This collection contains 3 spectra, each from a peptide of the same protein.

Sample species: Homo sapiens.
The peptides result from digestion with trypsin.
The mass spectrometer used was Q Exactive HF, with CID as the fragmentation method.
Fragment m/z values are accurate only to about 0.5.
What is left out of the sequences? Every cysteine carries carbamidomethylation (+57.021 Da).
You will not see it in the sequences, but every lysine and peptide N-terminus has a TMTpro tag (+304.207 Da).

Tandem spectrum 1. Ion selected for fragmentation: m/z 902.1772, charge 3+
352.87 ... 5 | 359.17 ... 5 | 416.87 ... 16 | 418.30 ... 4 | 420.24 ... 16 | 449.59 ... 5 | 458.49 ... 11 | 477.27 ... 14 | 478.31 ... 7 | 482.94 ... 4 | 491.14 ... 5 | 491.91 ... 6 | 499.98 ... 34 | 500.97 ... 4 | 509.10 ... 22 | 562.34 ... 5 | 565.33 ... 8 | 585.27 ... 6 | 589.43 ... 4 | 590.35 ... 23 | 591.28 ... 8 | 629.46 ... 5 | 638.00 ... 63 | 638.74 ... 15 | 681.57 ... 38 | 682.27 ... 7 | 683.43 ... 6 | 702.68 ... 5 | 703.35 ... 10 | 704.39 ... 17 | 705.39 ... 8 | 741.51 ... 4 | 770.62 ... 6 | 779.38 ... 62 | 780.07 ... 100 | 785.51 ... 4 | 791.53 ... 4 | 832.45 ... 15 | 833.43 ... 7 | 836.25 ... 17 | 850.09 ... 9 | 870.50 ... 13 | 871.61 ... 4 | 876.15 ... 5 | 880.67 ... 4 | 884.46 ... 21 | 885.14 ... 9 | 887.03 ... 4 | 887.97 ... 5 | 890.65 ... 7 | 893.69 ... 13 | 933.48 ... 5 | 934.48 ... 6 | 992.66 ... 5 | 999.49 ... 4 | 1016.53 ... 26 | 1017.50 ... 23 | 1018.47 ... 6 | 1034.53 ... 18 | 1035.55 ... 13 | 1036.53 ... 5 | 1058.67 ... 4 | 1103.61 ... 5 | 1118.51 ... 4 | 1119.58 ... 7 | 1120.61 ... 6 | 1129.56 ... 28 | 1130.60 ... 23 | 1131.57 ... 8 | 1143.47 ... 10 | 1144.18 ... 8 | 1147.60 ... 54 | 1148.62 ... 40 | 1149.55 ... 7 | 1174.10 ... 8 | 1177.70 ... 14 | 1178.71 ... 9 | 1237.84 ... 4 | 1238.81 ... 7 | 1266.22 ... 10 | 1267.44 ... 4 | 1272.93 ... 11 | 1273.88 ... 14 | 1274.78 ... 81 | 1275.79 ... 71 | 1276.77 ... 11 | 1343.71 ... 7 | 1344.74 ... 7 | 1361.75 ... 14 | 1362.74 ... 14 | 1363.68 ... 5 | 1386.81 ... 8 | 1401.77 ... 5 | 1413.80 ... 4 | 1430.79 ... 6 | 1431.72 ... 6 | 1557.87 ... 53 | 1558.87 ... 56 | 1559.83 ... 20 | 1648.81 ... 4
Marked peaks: 1274.78 y9; 1275.79 y9 isotope; 638.00 y9++; 779.38 y12++; 1558.87 y12 isotope; 1147.60 b8; 1557.87 y12; 1148.62 b8 isotope; 681.57 y10++; 1129.56 b8-H2O; 1016.53 b7-H2O; 590.35 b3; 1034.53 b7; 836.25 y13++; 704.39 b4; 420.24 b1; 416.87 b5++; 832.45 b5; 1361.75 y10; 1177.70 y8; 1362.74 y10 isotope; 477.27 b2; 1035.55 b7 isotope; 1143.47 y19++; 1178.71 y8 isotope; 1174.10 b17++; 591.28 b3 isotope; 705.39 b4 isotope; 1343.71 b10; 1119.58 a8; 833.43 b5 isotope; 1430.79 b11; 933.48 b6; 359.17 y3; 562.34 a3; 589.43 y8++; 791.53 y4
Possible identities:
  DGLNQTTIPVSPPSTTKPSR - very strong, 99%

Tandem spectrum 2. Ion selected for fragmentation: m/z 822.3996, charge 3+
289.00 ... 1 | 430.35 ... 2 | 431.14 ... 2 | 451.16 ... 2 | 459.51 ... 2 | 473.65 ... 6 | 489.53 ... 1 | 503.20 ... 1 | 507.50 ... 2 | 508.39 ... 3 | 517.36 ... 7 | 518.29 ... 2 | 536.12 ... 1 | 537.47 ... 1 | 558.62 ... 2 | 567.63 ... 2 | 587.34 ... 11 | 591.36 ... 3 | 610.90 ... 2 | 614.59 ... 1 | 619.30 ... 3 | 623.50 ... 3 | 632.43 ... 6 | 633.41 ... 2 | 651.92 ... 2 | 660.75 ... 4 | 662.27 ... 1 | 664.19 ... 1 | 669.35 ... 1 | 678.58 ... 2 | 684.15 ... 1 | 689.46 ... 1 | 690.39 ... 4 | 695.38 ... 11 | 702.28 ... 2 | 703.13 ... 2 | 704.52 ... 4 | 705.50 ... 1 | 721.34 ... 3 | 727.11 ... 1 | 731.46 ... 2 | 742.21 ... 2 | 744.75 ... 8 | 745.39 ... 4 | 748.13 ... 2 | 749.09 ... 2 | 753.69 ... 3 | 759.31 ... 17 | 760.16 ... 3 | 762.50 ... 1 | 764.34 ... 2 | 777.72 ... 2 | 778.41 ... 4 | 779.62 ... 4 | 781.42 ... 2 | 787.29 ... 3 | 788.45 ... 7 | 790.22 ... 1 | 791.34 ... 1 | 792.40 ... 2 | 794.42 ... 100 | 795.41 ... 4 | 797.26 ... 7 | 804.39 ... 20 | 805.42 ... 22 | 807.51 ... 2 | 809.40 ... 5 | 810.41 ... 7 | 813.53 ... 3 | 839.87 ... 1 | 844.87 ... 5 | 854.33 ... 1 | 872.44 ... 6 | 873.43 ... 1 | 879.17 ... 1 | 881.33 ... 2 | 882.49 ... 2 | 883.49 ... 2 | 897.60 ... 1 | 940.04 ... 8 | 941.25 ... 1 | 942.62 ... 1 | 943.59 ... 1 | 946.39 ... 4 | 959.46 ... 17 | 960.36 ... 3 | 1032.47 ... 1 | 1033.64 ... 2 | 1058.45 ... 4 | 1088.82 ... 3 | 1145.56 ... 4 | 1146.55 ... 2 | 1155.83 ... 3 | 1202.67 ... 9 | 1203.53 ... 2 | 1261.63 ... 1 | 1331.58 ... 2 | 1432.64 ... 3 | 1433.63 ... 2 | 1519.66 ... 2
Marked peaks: 759.31 y7; 959.46 y9; 695.38 b12-H2O++; 587.34 y5; 1202.67 y12; 744.75 b13-H2O++; 940.04 b17++; 797.26 b14++; 517.36 b8++; 632.43 b10++; 872.44 y8; 809.40 b6; 844.87 b15-H2O++; 1145.56 y11; 660.75 b11++; 704.52 b12++; 1058.45 y10; 946.39 b7; 760.16 y7 isotope; 960.36 y9 isotope; 1432.64 y14; 1331.58 y13; 781.42 a6; 1433.63 y14 isotope; 1146.55 y11 isotope; 702.28 y6; 1203.53 y12 isotope; 873.43 y8 isotope
Possible identities:
  SSGGSEHSTEGSVSLGDGQLNR - very strong, 99%

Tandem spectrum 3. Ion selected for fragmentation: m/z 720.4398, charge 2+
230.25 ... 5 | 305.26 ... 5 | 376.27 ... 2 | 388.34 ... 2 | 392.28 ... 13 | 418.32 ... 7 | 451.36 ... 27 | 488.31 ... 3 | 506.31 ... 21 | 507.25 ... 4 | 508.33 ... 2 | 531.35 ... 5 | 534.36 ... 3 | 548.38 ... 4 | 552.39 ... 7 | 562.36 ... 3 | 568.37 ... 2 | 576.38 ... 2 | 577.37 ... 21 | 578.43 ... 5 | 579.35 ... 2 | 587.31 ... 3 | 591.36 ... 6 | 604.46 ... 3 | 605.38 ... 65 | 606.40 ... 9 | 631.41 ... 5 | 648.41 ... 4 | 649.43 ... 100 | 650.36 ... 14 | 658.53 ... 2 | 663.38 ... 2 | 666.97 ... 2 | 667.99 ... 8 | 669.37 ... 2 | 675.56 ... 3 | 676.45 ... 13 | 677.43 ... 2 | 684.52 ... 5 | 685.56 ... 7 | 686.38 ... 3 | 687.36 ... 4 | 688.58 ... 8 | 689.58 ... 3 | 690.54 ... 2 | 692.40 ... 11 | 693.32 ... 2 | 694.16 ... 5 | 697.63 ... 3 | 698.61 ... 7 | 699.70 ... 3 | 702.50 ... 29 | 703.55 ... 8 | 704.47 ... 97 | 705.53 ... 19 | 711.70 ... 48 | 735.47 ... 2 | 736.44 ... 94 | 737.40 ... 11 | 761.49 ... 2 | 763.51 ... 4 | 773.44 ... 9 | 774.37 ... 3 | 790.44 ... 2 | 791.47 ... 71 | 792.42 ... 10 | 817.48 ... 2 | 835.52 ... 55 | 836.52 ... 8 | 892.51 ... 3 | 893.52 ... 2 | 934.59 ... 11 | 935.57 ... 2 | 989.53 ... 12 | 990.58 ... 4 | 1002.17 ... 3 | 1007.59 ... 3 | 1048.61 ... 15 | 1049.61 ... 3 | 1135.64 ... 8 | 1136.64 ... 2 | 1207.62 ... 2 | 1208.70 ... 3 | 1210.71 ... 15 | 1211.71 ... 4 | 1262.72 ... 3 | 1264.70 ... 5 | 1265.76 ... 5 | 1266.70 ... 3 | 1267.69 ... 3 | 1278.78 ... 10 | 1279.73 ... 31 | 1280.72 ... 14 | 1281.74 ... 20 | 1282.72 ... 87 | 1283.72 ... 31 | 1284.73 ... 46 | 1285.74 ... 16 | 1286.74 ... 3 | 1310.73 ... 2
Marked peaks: 649.43 y3; 704.47 b4; 736.44 y4; 791.47 b5; 605.38 b3; 835.52 y5; 711.70 prec-H2O++; 451.36 y1; 577.37 a3; 506.31 b2; 705.53 b4 isotope; 1048.61 y7; 650.36 y3 isotope; 392.28 b1; 676.45 a4; 989.53 b7; 934.59 y6; 737.40 y4 isotope; 792.42 b5 isotope; 773.44 b5-H2O; 606.40 b3 isotope; 836.52 y5 isotope; 552.39 y2; 418.32 y5++; 631.41 y3-H2O; 507.25 b2 isotope; 763.51 a5; 687.36 b4-NH3; 990.58 b7 isotope; 534.36 y2-H2O; 488.31 b2-H2O; 1049.61 y7 isotope; 587.31 b3-H2O; 817.48 y5-H2O; 935.57 y6 isotope
Possible identities:
  SNVVSPTK - very strong, 99%

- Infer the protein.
  La-related protein 4 (LARP4, Q71RC2).

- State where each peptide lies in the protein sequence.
  SSGGSEHSTEGSVSLGDGQLNR (381-402), DGLNQTTIPVSPPSTTKPSR (573-592), SNVVSPTK (643-650).

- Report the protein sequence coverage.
  Out of 724 residues, 50; that is 7%.